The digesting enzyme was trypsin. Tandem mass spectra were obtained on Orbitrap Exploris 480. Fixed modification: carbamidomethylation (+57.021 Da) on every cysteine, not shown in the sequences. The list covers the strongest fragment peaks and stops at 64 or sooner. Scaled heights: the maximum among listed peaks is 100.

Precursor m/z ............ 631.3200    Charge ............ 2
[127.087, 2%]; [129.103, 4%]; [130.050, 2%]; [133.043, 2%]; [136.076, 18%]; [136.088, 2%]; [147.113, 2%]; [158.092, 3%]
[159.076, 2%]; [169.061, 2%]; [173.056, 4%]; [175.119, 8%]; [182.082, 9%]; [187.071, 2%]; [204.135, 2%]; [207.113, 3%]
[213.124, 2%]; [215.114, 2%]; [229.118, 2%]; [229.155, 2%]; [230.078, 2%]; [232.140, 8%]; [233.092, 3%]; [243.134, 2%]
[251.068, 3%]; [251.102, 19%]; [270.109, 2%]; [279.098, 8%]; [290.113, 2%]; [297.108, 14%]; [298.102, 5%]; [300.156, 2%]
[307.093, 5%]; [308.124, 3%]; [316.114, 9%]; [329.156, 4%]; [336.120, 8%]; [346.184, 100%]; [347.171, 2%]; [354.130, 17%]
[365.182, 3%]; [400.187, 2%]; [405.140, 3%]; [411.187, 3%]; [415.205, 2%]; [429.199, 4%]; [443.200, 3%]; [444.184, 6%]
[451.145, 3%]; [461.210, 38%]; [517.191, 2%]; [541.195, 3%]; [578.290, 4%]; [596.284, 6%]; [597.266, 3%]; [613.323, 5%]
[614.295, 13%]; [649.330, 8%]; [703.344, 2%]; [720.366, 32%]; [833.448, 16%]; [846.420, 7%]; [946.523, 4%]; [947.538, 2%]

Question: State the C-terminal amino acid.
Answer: It is arginine (R).

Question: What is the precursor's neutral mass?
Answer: In daltons, 1260.625, from (m/z − 1.00728) × 2.

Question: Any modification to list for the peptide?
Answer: No modifications to list.

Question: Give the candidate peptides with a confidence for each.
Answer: EGELIAANTTSR (prob. 99%)

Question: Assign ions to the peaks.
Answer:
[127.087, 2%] [?]; [129.103, 4%] [?]; [130.050, 2%] [?]; [133.043, 2%] [?]; [136.076, 18%] [?]; [136.088, 2%] [?]; [147.113, 2%] [?]; [158.092, 3%] [y1-NH3]
[159.076, 2%] [a2]; [169.061, 2%] [b2-H2O]; [173.056, 4%] [?]; [175.119, 8%] [y1]; [182.082, 9%] [?]; [187.071, 2%] [b2]; [204.135, 2%] [?]; [207.113, 3%] [?]
[213.124, 2%] [?]; [215.114, 2%] [?]; [229.118, 2%] [?]; [229.155, 2%] [?]; [230.078, 2%] [?]; [232.140, 8%] [?]; [233.092, 3%] [?]; [243.134, 2%] [?]
[251.068, 3%] [?]; [251.102, 19%] [?]; [270.109, 2%] [?]; [279.098, 8%] [?]; [290.113, 2%] [?]; [297.108, 14%] [?]; [298.102, 5%] [b3-H2O]; [300.156, 2%] [int GEL]
[307.093, 5%] [?]; [308.124, 3%] [?]; [316.114, 9%] [b3]; [329.156, 4%] [?]; [336.120, 8%] [?]; [346.184, 100%] [?]; [347.171, 2%] [?]; [354.130, 17%] [?]
[365.182, 3%] [?]; [400.187, 2%] [?]; [405.140, 3%] [?]; [411.187, 3%] [b4-H2O]; [415.205, 2%] [?]; [429.199, 4%] [b4]; [443.200, 3%] [?]; [444.184, 6%] [?]
[451.145, 3%] [?]; [461.210, 38%] [?]; [517.191, 2%] [?]; [541.195, 3%] [?]; [578.290, 4%] [y5]; [596.284, 6%] [?]; [597.266, 3%] [?]; [613.323, 5%] [b6]
[614.295, 13%] [?]; [649.330, 8%] [y6]; [703.344, 2%] [y7-NH3]; [720.366, 32%] [y7]; [833.448, 16%] [y8]; [846.420, 7%] [?]; [946.523, 4%] [y9]; [947.538, 2%] [?]

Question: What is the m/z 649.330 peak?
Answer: The peak at m/z 649.330 is assigned to y6, which represents the last 6 residues (ANTTSR), charge 1+.

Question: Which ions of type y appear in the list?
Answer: y1, y5, y6, y7, y8 and y9.

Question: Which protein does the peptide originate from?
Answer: DNA, SC011 (AO090011000472, Q2U0E3, Aspergillus oryzae), residues 175 to 186.